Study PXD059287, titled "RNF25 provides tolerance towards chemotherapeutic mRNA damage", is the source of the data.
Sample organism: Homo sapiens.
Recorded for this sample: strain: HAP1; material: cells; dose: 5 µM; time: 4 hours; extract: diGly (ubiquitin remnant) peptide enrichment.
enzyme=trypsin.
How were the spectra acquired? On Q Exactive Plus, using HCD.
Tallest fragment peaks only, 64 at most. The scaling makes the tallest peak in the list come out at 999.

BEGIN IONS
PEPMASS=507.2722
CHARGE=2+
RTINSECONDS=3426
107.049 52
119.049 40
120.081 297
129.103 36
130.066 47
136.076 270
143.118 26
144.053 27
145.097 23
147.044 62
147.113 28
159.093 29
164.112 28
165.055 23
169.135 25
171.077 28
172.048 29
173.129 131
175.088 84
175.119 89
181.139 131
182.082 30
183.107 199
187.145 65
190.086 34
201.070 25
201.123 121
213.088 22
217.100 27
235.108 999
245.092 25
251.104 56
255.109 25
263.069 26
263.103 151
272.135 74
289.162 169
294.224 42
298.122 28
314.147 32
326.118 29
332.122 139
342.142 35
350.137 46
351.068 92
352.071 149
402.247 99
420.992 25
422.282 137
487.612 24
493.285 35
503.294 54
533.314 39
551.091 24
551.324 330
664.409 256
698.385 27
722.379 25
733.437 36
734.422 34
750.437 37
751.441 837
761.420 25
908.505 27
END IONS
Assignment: DFSLEQLR(+6) - 99%
Molecular formula: C38[13C]6H70N12O15 | Calculated monoisotopic mass: 1012.5285 Da | Backbone bonds with an ion: 6 of 7 | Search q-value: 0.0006 | Organism: Homo sapiens | Precursor neutral mass: 1012.530 Da
Peak annotations:
120.081	imm. F
164.112	y1-NH3+
173.129	internal SL-CO
181.139	y1+
201.123	internal SL
235.108	a2+
245.092	b2-H2O+
263.103	b2+
294.224	y2+
332.122	b3-H2O+
350.137	b3+
422.282	y3+
533.314	y4-H2O+
551.324	y4+
664.409	y5+
733.437	y6-H2O+
751.441	y6+